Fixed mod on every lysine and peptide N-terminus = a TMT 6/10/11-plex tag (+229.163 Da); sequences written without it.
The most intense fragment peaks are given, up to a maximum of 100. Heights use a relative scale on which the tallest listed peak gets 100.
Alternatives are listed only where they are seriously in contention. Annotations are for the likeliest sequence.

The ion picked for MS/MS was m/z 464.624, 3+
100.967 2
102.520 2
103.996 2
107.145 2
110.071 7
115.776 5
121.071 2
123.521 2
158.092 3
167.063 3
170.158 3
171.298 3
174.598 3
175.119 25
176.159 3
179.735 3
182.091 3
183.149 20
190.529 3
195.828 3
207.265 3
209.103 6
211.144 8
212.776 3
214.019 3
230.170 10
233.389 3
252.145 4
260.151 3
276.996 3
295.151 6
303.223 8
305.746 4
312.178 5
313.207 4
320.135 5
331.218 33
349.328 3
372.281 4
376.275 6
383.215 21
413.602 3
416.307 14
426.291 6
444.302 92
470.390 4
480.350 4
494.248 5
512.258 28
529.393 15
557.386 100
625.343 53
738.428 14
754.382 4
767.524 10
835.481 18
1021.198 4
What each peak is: 175.12 -> y1, 312.18 -> y2, 383.22 -> y3, 512.26 -> y4, 625.34 -> y5, 738.43 -> y6, 835.48 -> y7, 331.22 -> b1, 444.30 -> b2, 557.39 -> b3, 767.52 -> b5, 158.09 -> y1-NH3, 295.15 -> y2-NH3, 494.25 -> y4-H2O, 426.29 -> b2-H2O, 303.22 -> a1, 416.31 -> a2, 529.39 -> a3, 183.15 -> internal IP-CO, 209.10 -> internal AH, 211.14 -> internal IP, 110.07 -> immonium H, 230.17 -> tag ion
Proposed peptides:
#1 TLIPILEAHR: 0.99
Theoretical neutral mass: 1390.8499 Da
Bond coverage: 9 of 9
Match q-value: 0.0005
From protein: Dedicator of cytokinesis 6 (DOCK6, A0A8I3P0W4)
Organism: Canis lupus
Measured neutral mass: 1390.850 Da

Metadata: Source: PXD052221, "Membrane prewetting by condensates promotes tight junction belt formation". In terms of species, the sample is from Canis lupus familiaris. The proteins underwent trypsin digestion. Instrument = Orbitrap Fusion Lumos.